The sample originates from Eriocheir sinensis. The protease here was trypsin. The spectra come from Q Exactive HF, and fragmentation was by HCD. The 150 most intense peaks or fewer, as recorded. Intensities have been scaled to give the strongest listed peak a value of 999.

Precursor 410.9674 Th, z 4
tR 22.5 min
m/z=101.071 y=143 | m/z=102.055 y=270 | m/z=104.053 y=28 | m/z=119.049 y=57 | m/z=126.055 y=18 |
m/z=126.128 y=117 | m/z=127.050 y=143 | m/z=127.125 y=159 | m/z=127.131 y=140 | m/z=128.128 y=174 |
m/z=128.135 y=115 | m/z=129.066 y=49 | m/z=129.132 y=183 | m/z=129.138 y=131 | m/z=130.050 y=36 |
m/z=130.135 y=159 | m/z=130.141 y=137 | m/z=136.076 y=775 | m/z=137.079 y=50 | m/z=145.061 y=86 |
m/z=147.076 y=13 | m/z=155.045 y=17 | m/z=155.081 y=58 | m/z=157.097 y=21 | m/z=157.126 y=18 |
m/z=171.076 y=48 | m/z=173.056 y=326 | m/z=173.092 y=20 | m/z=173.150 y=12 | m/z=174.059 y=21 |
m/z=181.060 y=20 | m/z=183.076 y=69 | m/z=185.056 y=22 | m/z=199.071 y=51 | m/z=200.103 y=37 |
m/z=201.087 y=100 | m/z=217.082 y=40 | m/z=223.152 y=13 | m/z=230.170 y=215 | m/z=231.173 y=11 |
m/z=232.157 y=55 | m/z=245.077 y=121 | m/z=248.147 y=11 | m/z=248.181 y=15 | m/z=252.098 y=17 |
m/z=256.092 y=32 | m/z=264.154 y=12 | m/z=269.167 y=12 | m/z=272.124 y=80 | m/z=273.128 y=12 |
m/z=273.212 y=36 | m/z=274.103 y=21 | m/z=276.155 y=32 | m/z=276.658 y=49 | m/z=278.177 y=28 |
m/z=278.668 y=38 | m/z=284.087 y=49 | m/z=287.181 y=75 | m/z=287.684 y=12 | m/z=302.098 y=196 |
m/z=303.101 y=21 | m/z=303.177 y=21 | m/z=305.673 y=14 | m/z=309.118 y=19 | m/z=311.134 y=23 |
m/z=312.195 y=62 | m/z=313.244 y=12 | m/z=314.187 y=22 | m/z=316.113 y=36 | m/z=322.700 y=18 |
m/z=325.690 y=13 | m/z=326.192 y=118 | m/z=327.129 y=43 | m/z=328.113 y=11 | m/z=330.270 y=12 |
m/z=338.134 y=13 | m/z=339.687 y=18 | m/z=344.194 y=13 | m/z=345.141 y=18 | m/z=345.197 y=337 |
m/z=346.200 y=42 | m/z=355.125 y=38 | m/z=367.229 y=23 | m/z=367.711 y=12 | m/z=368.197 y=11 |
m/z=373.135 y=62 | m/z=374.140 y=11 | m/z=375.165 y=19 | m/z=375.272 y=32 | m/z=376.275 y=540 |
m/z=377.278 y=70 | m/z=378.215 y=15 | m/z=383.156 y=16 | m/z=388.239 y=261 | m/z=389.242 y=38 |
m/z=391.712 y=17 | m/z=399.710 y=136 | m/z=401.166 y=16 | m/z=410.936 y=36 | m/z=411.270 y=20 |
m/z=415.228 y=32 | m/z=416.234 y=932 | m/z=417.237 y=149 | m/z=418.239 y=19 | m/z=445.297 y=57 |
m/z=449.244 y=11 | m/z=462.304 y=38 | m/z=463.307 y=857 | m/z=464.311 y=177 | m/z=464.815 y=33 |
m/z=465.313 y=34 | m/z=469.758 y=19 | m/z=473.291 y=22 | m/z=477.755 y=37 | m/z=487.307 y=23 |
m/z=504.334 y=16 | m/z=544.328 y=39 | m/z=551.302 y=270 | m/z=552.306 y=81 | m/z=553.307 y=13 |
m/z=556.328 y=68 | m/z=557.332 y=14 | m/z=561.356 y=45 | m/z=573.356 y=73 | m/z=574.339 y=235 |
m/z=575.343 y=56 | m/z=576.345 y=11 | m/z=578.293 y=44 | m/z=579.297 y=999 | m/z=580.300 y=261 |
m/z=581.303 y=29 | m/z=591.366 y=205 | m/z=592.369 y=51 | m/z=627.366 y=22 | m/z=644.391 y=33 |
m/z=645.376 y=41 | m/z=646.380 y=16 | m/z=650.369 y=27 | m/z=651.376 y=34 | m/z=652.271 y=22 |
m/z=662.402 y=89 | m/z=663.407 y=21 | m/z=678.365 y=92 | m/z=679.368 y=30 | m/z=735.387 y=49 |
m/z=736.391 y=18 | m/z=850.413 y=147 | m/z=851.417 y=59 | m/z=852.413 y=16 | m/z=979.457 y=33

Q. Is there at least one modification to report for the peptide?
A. Yes. What should be reported: a TMT 6/10/11-plex tag on the N-terminus and a TMT 6/10/11-plex tag on K11.

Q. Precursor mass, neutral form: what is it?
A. That works out to 1639.840 Da: (m/z − 1.00728) × 4.

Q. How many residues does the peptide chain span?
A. 11 amino acid residues.

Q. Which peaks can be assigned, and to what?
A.
376.275 → y_1
463.307 → y_2
232.157 → y_2++
591.366 → y_3
662.402 → y_4
345.197 → b_1
416.234 → b_2
579.297 → b_3
678.365 → b_4
735.387 → b_5
850.413 → b_6
979.457 → b_7
445.297 → y_2-H2O
223.152 → y_2-H2O++
573.356 → y_3-H2O
574.339 → y_3-NH3
287.181 → y_3-H2O++
644.391 → y_4-H2O
645.376 → y_4-NH3
322.700 → y_4-H2O++
388.239 → a_2
551.302 → a_3
650.369 → a_4
145.061 → GD-CO internal
157.097 → VG internal
173.056 → GD internal
173.092 → EA-CO internal
183.076 → EA-H2O internal
200.103 → AQ internal
201.087 → EA internal
217.082 → DE-CO internal
245.077 → DE internal
272.124 → VGD internal
284.087 → GDE-H2O internal
302.098 → GDE internal
316.113 → DEA internal
373.135 → GDEA internal
401.166 → VGDE internal
101.071 → immonium Q
102.055 → immonium E
136.076 → immonium Y
230.170 → whole tag
126.128 → tag reporter
127.125 → tag reporter
127.131 → tag reporter
128.128 → tag reporter
128.135 → tag reporter
129.132 → tag reporter
129.138 → tag reporter
130.135 → tag reporter
130.141 → tag reporter
137.079 → immonium Y iso1
174.059 → GD internal iso1
231.173 → whole tag iso1
273.128 → VGD internal iso1
287.684 → y_3-H2O++ iso1
303.101 → GDE internal iso1
346.200 → b_1 iso1
374.140 → GDEA internal iso1
377.278 → y_1 iso1
389.242 → a_2 iso1
417.237 → b_2 iso1
418.239 → b_2 iso2
464.311 → y_2 iso1
465.313 → y_2 iso2
552.306 → a_3 iso1
553.307 → a_3 iso2
575.343 → y_3-NH3 iso1
576.345 → y_3-NH3 iso2
580.300 → b_3 iso1
581.303 → b_3 iso2
592.369 → y_3 iso1
646.380 → y_4-NH3 iso1
663.407 → y_4 iso1
679.368 → b_4 iso1
736.391 → b_5 iso1
851.417 → b_6 iso1
852.413 → b_6 iso2

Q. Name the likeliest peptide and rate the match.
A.
  [TMT6plex]-DAYVGDEAQSK[TMT6plex] (very high, 99%)

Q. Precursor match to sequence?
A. Computed m/z 410.9688, giving -3.3 ppm error.